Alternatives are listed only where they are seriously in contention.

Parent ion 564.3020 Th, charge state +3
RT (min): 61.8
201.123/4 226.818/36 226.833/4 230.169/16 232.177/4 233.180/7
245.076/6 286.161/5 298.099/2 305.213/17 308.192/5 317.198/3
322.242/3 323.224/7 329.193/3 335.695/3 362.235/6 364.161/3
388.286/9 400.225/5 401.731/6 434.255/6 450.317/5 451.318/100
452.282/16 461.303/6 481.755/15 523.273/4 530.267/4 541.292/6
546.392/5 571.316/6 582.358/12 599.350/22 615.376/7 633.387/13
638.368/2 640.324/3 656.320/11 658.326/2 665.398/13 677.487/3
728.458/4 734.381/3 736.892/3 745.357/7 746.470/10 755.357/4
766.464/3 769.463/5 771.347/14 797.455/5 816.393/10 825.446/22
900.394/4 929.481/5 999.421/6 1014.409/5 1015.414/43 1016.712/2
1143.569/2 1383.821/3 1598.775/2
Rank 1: (+304.21)-FFPEHM(+15.99)MK(+304.21), very strong
PTMs: a TMTpro tag on the N-terminus, oxidation on M6 and a TMTpro tag on K8
Monoisotopic mass: 1689.8868 Da
Error: -1.6 ppm
Share of listed intensity explained: 39%
Bonds covered: 6 of 7
Identified fragments:
intact tag	305.213
int. PEH	364.161
y1	451.318
b1	452.282
b5++	481.755
y2	582.358
b2	599.350
y3-CH4SO	665.398
a4	797.455
b4	825.446

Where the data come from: The origin of the sample is Bdellovibrio bacteriovorus HD100. Conditions of this sample: strain: HD100 and K-12 MG1655; material: cell pellet; genotype: wild type; medium: Ca/HEPES buffer. The sample was digested using trypsin. The instrument in this experiment was Orbitrap Fusion Lumos.